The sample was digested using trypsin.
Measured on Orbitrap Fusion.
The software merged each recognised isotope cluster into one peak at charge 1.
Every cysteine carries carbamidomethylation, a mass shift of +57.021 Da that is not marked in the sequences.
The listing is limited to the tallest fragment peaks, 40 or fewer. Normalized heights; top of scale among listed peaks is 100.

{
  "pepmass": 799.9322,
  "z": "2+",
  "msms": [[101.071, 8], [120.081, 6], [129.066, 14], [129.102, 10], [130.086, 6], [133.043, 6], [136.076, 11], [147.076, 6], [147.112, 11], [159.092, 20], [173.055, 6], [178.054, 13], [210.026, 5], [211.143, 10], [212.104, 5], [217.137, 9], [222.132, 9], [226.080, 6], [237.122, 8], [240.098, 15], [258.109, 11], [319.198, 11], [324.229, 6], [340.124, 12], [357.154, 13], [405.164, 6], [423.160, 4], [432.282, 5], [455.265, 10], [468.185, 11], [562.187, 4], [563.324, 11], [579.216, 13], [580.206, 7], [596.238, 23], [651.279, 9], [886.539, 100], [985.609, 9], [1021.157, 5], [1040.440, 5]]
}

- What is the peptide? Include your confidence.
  {"EQNNQVPIIMLTAK": "confident, 99%"}

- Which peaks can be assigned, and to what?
  147.112 -> y1+ | 319.198 -> y3+ | 432.282 -> y4+ | 563.324 -> y5+ | 886.539 -> y8+ | 985.609 -> y9+ | 258.109 -> b2+ | 129.102 -> y1-H2O+ | 130.086 -> y1-NH3+ | 240.098 -> b2-H2O+ | 468.185 -> b4-H2O+ | 596.238 -> b5-H2O+ | 211.143 -> internal PI | 324.229 -> internal PII | 357.154 -> internal QNN | 101.071 -> imm Q

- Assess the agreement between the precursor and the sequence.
  The error is 0.0 ppm relative to the theoretical m/z of 799.9322.

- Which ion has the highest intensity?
  That peak, m/z 886.539, is y8+: the last 8 residues (PIIMLTAK), charge 1+.

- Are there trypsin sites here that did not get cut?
  Zero missed sites.